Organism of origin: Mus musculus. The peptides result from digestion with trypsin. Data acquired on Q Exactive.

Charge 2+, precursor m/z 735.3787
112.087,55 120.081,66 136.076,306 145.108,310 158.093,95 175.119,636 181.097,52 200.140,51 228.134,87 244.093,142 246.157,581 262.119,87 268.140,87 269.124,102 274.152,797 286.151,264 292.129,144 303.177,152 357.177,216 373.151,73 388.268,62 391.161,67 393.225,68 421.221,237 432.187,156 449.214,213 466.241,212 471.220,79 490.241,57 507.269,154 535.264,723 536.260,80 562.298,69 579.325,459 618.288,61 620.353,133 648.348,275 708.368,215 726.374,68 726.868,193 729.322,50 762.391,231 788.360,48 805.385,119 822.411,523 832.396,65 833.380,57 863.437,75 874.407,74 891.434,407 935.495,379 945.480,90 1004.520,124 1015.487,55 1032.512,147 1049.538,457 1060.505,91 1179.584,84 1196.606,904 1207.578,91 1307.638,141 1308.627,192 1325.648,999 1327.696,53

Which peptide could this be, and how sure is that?
(itraq4)-EFNLNELYQR (prob. 0.99)

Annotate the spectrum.
Imm-R-NH3 112.087, Imm-F 120.081, Imm-Y 136.076, cleaved tag 145.108, y1-NH3 158.093, y1 175.119, internal NL-CO 200.140, internal NL 228.134, internal NE 244.093, a1 246.157, internal FN 262.119, b1 274.152, y2-NH3 286.151, internal YQ 292.129, y2 303.177, internal LNE 357.177, a2 393.225, b2 421.221, y3-NH3 449.214, y3 466.241, internal NLNE 471.220, a3 507.269, b3 535.264, y4-NH3 562.298, y4 579.325, a4 620.353, b4 648.348, y5 708.368, precursor-H2O^2 726.374, precursor-NH3^2 726.868, b5 762.391, y6-NH3 805.385, y6 822.411, a6 863.437, b6-NH3 874.407, b6 891.434, y7 935.495, b7 1004.520, y8-NH3 1032.512, y8 1049.538, y9-NH3 1179.584, y9 1196.606

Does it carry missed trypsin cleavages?
Missed cleavages: none.

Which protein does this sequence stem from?
Thioredoxin-related transmembrane protein 2 (Tmx2, Q9D710), residues 254 to 263.